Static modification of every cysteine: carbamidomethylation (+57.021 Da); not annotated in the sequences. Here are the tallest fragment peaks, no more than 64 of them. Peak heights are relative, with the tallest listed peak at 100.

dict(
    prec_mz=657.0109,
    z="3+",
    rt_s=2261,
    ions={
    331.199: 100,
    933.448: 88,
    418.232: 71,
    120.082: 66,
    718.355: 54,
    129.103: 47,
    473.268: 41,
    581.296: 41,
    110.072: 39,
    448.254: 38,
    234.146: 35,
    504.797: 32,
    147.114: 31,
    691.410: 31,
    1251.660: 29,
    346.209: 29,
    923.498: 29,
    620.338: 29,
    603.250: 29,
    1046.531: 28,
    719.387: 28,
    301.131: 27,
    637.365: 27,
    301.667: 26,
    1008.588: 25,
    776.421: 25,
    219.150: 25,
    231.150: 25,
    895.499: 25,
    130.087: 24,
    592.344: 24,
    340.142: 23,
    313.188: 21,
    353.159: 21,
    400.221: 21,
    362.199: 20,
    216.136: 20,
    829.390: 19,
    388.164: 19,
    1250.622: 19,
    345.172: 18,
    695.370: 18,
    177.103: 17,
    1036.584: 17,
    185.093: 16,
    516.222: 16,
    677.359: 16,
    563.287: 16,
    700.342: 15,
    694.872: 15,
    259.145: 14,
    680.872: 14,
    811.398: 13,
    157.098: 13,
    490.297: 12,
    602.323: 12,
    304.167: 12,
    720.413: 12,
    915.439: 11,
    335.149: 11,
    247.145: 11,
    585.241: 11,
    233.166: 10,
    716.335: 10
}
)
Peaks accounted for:
147.114 → y1 +K
234.146 → y2 +S
331.199 → y3 +P
418.232 → y4 +S
581.296 → y5 +Y
718.355 → y6 +H
933.448 → y8 +SQ
1046.531 → y9 +I
1250.622 → y11 +GF
345.172 → b3 +RGM
473.268 → b4 +K
620.338 → b5 +F
776.421 → b7 +VG
923.498 → b8 +F
1036.584 → b9 +I
694.872 → b12^2 +SQH
129.103 → y1-18
130.087 → y1-17
216.136 → y2-18
313.188 → y3-18
157.098 → y3-18^2
400.221 → y4-18
563.287 → y5-18
700.342 → y6-18
829.390 → y7-17
915.439 → y8-18
602.323 → b5-18
301.667 → b5-18^2
811.398 → b14-17^2
592.344 → a5
895.499 → a8
1008.588 → a9
185.093 → SP internal
219.150 → FV-28 internal
247.145 → FV internal
301.131 → HY internal
304.167 → FVG internal
335.149 → SQH-18 internal
353.159 → SQH internal
388.164 → HYS internal
516.222 → SQHY internal
110.072 → H immonium
120.082 → F immonium
695.370 → b12^2 13C
Assignment: RGMKFVGFISQHYSPSK (almost certain)
Mods: none
Chemical formula: C90H137N25O23S
Monoisotopic mass: 1968.0040 Da
Explained intensity: 75%
Bond coverage: 13 of 16

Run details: Species sampled: Homo sapiens. Protease: trypsin. Peptide fragmentation: HCD.